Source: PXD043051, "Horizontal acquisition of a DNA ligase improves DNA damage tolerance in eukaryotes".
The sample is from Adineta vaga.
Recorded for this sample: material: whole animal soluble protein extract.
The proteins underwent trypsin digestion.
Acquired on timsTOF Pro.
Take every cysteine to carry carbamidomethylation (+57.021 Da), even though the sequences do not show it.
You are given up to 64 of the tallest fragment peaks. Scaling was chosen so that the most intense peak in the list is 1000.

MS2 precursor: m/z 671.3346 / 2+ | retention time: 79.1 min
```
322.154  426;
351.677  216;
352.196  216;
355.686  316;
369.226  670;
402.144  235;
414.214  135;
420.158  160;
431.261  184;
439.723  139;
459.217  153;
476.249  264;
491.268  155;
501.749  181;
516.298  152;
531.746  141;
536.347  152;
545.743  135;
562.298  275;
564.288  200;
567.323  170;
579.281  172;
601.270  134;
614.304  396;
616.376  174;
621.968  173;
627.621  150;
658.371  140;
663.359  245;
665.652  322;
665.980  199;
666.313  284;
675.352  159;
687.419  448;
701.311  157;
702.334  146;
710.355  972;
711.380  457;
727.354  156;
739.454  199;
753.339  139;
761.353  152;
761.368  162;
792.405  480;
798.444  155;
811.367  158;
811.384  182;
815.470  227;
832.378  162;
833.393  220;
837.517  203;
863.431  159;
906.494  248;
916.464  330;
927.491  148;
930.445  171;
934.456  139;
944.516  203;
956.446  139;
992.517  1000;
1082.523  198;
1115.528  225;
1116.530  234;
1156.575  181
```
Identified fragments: {"369.226": "y3", "516.298": "y4", "663.359": "y5", "792.405": "y6", "992.517": "y8", "352.196": "y3-NH3", "322.154": "a2"}
Putative peptide: WYSLEFFPPR
Estimated confidence: high, 99%
PTMs: none | Precursor mass error: -0.5 ppm | Intensity explained: 21% | Bond coverage: 5 of 9 | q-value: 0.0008 | Order not shown by the fragments: W1-Y2, S3-L4, P8-R10